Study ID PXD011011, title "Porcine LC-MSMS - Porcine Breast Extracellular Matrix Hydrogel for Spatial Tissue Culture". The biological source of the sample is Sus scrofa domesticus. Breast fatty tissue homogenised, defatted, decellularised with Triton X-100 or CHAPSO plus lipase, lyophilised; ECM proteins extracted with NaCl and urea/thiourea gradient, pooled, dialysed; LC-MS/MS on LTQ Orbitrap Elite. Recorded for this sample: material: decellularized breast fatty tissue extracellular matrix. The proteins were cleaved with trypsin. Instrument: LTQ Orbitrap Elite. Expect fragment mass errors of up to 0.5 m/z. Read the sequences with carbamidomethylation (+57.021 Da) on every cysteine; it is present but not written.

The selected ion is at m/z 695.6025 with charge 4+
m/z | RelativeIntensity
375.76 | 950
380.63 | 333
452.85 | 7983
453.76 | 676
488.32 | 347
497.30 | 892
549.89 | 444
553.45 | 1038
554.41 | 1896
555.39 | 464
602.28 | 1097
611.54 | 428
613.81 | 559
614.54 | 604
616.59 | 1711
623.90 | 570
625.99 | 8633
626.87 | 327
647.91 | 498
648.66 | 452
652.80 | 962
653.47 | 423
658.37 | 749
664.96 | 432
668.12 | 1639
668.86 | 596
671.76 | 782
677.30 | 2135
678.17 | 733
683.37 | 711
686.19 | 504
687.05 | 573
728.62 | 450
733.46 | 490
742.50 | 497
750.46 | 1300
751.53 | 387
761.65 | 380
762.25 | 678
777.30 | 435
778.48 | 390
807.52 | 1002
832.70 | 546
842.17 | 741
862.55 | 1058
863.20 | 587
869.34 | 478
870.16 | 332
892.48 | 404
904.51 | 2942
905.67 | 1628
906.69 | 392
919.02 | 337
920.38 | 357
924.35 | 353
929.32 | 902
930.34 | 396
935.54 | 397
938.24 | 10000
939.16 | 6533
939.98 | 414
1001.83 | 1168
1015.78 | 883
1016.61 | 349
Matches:
  GHNGLQGLPGLAGHHGDQGAPGPVGPAGPR via the M+1 peak | 0.70
  GHN(+0.98)GLQGLPGLAGHHGDQGAPGPVGPAGPR | 0.15
  another sequence or form | 0.15
Source protein: Alpha2 chain of type I collagen (COL1A2, A0A1S7J1Y9)
Species: Sus scrofa
Annotation, assuming the first: 938.24 = b20^2; 625.99 = b20^3; 452.85 = y10^2; 904.51 = y10; 677.30 = b22^3; 554.41 = y6; 668.12 = y22^3; 905.67 = y10 isotope; 750.46 = y8; 1001.83 = y22^2; 602.28 = b19^3; 807.52 = y9; 375.76 = y8^2; 497.30 = y5; 733.46 = y8-NH3; 555.39 = y6 isotope; 653.47 = y7; 751.53 = y8 isotope